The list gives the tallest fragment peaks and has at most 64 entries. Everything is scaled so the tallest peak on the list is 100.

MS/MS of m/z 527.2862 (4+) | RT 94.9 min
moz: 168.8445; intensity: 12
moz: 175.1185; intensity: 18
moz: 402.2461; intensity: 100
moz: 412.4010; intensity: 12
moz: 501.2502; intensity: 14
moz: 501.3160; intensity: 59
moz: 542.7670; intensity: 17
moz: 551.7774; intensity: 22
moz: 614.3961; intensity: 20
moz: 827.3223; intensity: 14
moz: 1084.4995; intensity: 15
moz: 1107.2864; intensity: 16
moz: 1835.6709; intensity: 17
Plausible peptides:
- TPYKGPVEETVYQLVGGLR	90%
Formula: C96H152N24O29
Mass error: -0.0 ppm
Matched intensity: 74%
Bonds covered: 6 of 18
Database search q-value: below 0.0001
Protein: Inosine-5'-monophosphate dehydrogenase (guaB, P21879)
Observed mass: 2105.116 Da
Fragment assignments: 402.2461: y4 | 501.3160: y5 | 551.7774: b10++ | 614.3961: y6 | 175.1185: y1 | 542.7670: b10-H2O++ | 501.2502: b9++

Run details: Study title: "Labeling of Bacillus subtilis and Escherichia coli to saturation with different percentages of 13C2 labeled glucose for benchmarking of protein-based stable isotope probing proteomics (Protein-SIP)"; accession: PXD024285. The study's record names Escherichia coli and Bacillus subtilis subsp. subtilis 6051-HGW. Experimental condition: strain: ATCC 6051; material: cells; medium: Bacillus minimal medium with glucose; treatment: glucose-2-13C labeling; dose: 0% 13C2 glucose (natural abundance). Proteins were digested with trypsin. Precursors were fragmented using HCD; instrument: Q Exactive Plus.